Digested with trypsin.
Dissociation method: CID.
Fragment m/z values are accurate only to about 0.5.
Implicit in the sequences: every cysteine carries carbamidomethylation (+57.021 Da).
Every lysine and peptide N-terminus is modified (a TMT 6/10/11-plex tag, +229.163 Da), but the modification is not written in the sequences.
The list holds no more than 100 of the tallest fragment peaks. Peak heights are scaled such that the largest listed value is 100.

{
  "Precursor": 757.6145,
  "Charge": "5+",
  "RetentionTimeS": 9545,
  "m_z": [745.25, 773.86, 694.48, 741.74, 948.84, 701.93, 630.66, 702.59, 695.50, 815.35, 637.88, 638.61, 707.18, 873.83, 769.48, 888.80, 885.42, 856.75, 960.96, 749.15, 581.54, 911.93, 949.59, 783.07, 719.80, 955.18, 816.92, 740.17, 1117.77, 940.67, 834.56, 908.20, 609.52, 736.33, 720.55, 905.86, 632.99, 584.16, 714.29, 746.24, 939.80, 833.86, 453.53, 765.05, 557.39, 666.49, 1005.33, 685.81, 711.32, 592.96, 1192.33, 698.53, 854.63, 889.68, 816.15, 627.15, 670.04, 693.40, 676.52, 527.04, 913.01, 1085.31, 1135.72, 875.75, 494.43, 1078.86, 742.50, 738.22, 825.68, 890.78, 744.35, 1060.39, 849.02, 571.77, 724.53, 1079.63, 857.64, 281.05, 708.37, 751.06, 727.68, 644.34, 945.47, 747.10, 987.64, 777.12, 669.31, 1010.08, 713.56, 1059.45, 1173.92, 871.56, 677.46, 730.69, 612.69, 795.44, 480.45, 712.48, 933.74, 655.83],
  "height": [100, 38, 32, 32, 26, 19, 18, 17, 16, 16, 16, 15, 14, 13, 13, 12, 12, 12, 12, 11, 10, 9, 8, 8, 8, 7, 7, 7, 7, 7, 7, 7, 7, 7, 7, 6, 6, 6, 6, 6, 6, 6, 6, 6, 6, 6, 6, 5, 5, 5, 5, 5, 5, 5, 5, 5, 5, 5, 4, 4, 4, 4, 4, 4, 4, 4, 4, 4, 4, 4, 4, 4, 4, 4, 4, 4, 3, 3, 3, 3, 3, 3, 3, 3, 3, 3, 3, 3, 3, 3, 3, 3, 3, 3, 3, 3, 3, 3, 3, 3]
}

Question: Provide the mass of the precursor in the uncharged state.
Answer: 3783.036 Da, where the mass equals 5 times (m/z − 1.00728).

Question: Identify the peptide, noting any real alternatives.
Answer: IITHPNFNGNTLDNDIM(ox)LIKLSSPATLNSR, probability 99%

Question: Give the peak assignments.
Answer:
557.39  b3
630.66  y15^3
694.48  b4
695.50  b4 isotope
701.93  y11^2
707.18  y17^3
745.25  y18^3
783.07  y19^3
815.35  y13^2
873.83  y22^3
888.80  y14^2
911.93  y23^3
948.84  b15^2
960.96  y24^3

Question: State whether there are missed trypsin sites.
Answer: 1 in total, after K20.

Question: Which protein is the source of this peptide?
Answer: Trypsin (P00761, Sus scrofa), residues 78 to 107.

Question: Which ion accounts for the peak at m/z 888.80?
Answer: The signal at m/z 888.80 is annotated y14^2: the last 14 residues (MLIKLSSPATLNSR), charge 2+.

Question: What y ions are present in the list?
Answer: y11, y13, y14, y15, y17, y18, y19, y22, y23 and y24.